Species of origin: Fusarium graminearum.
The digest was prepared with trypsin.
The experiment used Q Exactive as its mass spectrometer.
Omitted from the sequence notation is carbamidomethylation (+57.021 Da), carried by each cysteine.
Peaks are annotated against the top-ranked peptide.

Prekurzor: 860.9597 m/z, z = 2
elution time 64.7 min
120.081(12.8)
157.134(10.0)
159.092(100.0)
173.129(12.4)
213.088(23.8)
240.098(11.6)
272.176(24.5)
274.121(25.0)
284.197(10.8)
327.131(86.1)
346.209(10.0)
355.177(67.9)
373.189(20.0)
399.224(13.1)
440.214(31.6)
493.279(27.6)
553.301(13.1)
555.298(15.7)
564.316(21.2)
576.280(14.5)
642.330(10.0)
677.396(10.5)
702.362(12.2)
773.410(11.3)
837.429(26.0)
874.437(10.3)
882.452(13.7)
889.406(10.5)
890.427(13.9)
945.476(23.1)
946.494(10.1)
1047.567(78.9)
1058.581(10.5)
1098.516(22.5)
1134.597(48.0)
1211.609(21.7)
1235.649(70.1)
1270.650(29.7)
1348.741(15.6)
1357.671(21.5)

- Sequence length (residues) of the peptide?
  Number of residues: 15.

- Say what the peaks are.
  y3+ +AQK (346.209), y4+ +F (493.279), y5+ +A (564.316), y6+ +L (677.396), y7+ +C (837.429), y9+ +PI (1047.567), y10+ +S (1134.597), y11+ +T (1235.649), y12+ +I (1348.741), b3+ +VSW (373.189), b3-H2O+ (355.177), SW internal (274.121), ITSP internal (399.224), PICLA internal (555.298), PICLAF internal (702.362), imm F (120.081), imm W (159.092)

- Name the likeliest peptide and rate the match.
  - VSWITSPICLAFAQK 0.99